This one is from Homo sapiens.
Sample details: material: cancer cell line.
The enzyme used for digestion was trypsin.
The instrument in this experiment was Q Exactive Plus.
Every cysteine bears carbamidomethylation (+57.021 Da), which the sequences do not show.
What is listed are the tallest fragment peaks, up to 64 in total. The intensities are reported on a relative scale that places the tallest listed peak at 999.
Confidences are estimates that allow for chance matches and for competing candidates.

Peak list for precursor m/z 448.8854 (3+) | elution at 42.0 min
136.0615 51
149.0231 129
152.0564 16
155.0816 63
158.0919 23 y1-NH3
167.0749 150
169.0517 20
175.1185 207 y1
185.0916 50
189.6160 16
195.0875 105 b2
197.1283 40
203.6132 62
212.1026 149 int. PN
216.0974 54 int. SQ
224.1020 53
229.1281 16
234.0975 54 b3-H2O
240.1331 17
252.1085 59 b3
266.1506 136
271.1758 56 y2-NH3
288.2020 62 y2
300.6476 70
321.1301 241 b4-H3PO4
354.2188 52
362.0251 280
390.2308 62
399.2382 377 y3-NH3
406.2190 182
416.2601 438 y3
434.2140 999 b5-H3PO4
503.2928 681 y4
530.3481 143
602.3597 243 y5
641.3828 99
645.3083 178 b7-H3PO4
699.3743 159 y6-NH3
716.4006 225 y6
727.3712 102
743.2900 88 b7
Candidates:
* HGGS[+79.9663]LPNVSQLR (very high)
Modified residues: phosphorylation on S4 | Elemental formula: C53H90N19O20P | Monoisotopic mass: 1343.6347 Da | Error: -0.3 ppm | Bonds covered: 8 of 11 | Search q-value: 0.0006 | Source protein: CREB-regulated transcription coactivator 3 (CRTC3, Q6UUV7) | Location: 59-70 | Neutral mass: 1343.634 Da | Peptide ends: one end was not made by the enzyme | Order not fixed by the main ion series: H1-G2, S4-P6